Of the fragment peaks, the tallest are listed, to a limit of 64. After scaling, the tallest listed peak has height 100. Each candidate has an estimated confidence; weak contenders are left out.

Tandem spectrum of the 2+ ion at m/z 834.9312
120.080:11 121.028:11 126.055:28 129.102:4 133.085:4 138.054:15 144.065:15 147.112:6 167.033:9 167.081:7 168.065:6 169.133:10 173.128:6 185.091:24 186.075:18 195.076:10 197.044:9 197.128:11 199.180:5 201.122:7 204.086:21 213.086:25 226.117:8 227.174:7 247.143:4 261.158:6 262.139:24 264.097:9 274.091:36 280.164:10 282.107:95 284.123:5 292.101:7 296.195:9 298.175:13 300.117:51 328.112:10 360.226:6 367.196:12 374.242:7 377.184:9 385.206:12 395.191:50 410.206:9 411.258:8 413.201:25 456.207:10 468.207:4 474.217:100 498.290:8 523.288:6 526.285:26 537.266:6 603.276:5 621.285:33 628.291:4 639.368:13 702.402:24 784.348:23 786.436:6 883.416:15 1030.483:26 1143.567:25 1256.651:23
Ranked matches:
* DPSIILFVYFPDDK (99%)
Chemical formula: C81H117N15O23; Monoisotopic mass: 1667.8447 Da; Matched intensity: 72%; Bond coverage: 11 of 13; Source protein: Lipocalin/cytosolic fatty-acid binding domain-containing protein (LOC100050100, A0A9L0RPN5); Protein positions: 124-137; Organism: Equus caballus
Ions assigned: y1 (147.11); y2 (262.14); y4 (474.22); y5 (621.29); y6 (784.35); y7 (883.42); y8 (1030.48); y9 (1143.57); y10 (1256.65); b2 (213.09); b3 (300.12); b4 (413.20); b5 (526.29); b6 (639.37); b7 (786.44); y1-H2O (129.10); y4-H2O (456.21); y5-H2O (603.28); b2-H2O (195.08); b3-H2O (282.11); b4-H2O (395.19); a2 (185.09); a4 (385.21); a5 (498.29); int. SI-CO (173.13); int. II-CO (199.18); int. SI (201.12); int. II (227.17); int. FV (247.14); int. LF (261.16); int. PSI-H2O (280.16); int. PSI (298.18); int. PDD (328.11); int. LFV (360.23); int. ILF (374.24); int. FVY (410.21); int. PSII (411.26); int. LFVY (523.29); imm F (120.08)

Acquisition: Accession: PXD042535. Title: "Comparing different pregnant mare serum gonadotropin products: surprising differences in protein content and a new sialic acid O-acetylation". organism=Equus caballus. Conditions of this sample: material: pregnant mare serum gonadotropin product; product: company D. The sample was digested using trypsin. The mass spectrometer was Q Exactive.